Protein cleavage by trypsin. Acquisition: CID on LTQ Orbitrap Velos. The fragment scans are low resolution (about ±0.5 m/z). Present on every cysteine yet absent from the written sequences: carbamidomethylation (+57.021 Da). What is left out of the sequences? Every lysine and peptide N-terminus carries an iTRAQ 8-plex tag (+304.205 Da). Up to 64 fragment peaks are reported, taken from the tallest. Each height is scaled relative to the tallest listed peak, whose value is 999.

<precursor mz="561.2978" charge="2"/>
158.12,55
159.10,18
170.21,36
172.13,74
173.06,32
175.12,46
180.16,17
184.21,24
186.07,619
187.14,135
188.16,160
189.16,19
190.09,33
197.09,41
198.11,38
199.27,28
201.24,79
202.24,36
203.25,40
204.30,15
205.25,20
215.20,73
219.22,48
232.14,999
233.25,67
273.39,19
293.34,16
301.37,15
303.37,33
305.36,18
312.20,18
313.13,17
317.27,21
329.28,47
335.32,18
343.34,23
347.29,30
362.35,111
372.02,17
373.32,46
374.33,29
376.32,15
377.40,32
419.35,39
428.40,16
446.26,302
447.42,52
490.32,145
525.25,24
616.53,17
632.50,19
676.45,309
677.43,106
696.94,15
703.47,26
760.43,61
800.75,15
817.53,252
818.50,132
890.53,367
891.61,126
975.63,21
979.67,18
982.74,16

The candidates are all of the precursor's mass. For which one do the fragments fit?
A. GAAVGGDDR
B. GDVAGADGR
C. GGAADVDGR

C, i.e. GGAADVDGR.

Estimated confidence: 99%
Fragment assignments:
- 158.12: y1-17
- 175.12: y1
- 215.20: y2-17
- 232.14: y2
- 329.28: y3-18
- 347.29: y3
- 362.35: b1
- 419.35: b2
- 446.26: y4
- 447.42: y4 13C
- 490.32: b3
- 676.45: b5
- 677.43: b5 13C
- 703.47: y7
- 760.43: y8
- 890.53: b7
- 891.61: b7 13C